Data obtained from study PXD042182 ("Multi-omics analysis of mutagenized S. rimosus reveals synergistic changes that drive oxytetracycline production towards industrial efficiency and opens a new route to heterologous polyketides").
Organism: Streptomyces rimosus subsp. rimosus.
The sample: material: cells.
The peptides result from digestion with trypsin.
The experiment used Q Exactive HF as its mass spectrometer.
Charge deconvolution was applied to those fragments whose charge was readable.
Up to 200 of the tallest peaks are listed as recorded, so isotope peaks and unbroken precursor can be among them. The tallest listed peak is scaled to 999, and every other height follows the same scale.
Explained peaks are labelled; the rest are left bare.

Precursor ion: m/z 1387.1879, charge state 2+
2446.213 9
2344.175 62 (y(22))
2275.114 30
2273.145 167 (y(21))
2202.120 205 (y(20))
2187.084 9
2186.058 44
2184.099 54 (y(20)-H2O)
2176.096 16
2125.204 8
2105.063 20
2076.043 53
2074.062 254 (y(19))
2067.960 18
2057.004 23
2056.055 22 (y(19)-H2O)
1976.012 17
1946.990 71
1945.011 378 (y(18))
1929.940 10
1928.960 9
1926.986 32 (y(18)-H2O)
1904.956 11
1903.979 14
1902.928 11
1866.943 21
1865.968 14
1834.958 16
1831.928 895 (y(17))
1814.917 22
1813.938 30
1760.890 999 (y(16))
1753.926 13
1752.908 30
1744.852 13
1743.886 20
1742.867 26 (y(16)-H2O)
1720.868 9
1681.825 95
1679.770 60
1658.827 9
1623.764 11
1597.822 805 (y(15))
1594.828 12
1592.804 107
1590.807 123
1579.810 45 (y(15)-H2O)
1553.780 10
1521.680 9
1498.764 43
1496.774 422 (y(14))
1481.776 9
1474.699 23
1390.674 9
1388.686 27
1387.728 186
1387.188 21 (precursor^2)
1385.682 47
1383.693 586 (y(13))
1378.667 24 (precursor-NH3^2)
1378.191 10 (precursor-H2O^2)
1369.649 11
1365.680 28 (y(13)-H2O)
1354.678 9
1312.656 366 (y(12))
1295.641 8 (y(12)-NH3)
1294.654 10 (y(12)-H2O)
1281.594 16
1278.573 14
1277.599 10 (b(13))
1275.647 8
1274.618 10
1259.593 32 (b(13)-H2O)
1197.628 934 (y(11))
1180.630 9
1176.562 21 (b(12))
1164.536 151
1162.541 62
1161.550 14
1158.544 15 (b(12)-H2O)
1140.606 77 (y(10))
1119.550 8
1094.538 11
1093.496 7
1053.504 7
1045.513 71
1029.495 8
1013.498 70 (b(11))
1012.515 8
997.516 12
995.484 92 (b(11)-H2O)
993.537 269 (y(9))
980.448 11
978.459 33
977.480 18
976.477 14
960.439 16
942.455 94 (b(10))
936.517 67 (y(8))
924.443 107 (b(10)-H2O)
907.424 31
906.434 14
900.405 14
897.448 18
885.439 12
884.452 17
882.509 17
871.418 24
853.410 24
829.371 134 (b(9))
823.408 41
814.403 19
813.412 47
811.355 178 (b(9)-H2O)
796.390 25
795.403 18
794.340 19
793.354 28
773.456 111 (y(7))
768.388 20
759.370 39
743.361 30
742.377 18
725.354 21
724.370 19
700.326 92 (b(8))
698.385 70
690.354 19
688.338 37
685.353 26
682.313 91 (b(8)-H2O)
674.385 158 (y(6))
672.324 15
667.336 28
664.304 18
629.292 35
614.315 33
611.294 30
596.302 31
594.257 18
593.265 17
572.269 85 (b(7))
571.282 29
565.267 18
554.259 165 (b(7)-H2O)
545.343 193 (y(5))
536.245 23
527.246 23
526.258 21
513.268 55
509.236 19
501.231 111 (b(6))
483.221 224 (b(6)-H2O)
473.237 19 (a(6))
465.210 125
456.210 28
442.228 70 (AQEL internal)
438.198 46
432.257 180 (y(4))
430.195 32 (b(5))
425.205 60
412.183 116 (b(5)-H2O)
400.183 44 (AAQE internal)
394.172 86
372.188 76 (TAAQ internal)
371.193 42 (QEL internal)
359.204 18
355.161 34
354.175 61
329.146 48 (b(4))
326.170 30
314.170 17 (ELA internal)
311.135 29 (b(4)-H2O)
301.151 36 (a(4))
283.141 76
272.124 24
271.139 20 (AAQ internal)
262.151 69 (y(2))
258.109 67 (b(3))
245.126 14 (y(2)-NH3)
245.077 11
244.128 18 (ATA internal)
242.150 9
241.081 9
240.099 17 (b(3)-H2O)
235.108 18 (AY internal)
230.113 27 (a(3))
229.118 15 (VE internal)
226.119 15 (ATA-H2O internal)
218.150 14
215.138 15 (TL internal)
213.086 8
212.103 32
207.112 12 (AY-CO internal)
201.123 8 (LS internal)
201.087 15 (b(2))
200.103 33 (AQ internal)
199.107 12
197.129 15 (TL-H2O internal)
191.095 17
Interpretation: EAGATAAQELAYTLADGFGYVELGLSR
Probability: 0.99
Also possible: -
PTMs: none
Chemical formula: C123H189N31O42
Precursor error: +0.2 ppm
Intensity explained: 73%
Cleavages seen: 23 of 26
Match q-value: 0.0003
Observed mass: 2772.361 Da
Stretches of unproven order: E1-A2, G24-L25, S26-R27